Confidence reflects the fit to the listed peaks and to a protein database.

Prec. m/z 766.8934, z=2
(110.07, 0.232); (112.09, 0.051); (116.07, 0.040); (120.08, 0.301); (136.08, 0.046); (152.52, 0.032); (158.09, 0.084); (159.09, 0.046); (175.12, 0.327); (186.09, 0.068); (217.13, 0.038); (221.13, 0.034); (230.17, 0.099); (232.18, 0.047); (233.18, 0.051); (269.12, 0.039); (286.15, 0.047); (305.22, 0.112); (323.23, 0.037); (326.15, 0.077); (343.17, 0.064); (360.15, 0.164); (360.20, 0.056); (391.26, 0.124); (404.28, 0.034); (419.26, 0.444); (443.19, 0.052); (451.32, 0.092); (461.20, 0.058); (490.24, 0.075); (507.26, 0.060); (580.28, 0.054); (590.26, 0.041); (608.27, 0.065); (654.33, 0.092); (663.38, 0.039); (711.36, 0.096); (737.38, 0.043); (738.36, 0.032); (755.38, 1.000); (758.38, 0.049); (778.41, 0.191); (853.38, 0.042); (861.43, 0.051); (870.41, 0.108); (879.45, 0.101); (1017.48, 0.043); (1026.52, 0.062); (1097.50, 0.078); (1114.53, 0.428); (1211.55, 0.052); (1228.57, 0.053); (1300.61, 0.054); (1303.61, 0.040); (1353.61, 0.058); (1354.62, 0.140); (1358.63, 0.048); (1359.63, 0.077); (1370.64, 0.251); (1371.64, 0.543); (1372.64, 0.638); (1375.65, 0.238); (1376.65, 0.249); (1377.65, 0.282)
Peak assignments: 175.12 -> y1, 360.20 -> y3, 507.26 -> y4, 654.33 -> y5, 755.38 -> y6, 870.41 -> y7, 1017.48 -> y8, 1114.53 -> y9, 419.26 -> b1, 663.38 -> b3, 778.41 -> b4, 879.45 -> b5, 1026.52 -> b6, 158.09 -> y1-NH3, 286.15 -> y2-NH3, 343.17 -> y3-NH3, 490.24 -> y4-NH3, 737.38 -> y6-H2O, 738.36 -> y6-NH3, 853.38 -> y7-NH3, 1097.50 -> y9-NH3, 861.43 -> b5-H2O, 391.26 -> a1, 758.38 -> parent-NH3²⁺, 186.09 -> internal GQ, 360.15 -> internal PFD, 461.20 -> internal PFDT, 608.27 -> internal PFDTF, 112.09 -> Imm-R-NH3, 120.08 -> Imm-F, 305.22 -> intact tag
Sequence: [+304.2071]-NPFDTFFGQR, confident, 99%
Mods: a TMTpro tag on the N-terminus
Calculated mass: 1531.7744 Da
Mass error: -1.4 ppm
Backbone bonds with an ion: 8 of 9
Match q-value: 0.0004
Source protein: DnaJ homolog subfamily B member 1 (DNAJB1, P25685)
Residues: 110-119
Taxon: Homo sapiens

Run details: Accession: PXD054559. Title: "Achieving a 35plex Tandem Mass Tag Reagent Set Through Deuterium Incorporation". Sample source (organism): Homo sapiens. The proteins had been digested by trypsin. Acquired with HCD fragmentation.